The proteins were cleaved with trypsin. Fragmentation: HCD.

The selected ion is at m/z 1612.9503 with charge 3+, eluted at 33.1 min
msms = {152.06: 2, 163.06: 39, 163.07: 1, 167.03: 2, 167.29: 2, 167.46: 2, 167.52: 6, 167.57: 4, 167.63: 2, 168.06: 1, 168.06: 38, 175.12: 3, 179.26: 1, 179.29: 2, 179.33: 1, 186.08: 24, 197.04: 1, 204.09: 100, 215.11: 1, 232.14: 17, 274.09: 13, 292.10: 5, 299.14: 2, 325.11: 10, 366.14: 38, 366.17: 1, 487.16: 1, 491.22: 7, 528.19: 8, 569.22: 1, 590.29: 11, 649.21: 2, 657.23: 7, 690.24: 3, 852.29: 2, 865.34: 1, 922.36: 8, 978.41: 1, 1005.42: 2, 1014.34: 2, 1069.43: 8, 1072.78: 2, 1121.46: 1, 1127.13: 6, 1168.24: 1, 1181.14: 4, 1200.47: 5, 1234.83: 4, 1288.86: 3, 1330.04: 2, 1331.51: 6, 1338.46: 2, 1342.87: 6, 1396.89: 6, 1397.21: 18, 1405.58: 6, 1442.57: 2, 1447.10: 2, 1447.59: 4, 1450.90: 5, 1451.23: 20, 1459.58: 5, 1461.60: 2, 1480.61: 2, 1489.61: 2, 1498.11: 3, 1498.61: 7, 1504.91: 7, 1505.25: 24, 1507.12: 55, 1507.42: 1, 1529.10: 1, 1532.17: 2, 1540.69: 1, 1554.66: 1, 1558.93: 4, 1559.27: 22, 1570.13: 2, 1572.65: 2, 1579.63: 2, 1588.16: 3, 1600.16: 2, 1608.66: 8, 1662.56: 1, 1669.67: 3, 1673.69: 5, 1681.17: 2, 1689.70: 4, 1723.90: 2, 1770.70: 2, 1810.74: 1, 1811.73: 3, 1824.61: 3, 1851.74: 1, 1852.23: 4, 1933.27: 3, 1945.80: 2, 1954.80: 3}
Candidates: {"YYNQSEGGSHTIQLM(+15.99)YGC(+57.02)DVGSDGR plus an N-glycan near 2027 Da; its composition is open": "90%"}
Measured neutral mass: 4835.829 Da
Ions assigned: {"oxonium HexNAc-2H2O": 168.06, "y(1)": 175.12, "oxonium HexNAc-H2O": 186.08, "oxonium HexNAc": 204.09, "y(2)-NH3": 215.11, "y(2)": 232.14, "a(2)": 299.14, "oxonium HexHexNAc": 366.14, "y(5)": 491.22, "oxonium Hex2HexNAc": 528.19, "y(6)": 590.29, "y(8)": 865.34, "y(9)": 922.36, "Y2^3": 1072.78, "Y5^3": 1234.83, "Y0^2": 1405.58, "Y1^2": 1507.12, "Y2^2": 1608.66, "Y3^2": 1689.70, "Y4^2": 1770.70, "Y5^2": 1851.74, "Y5^2 M+1": 1852.23}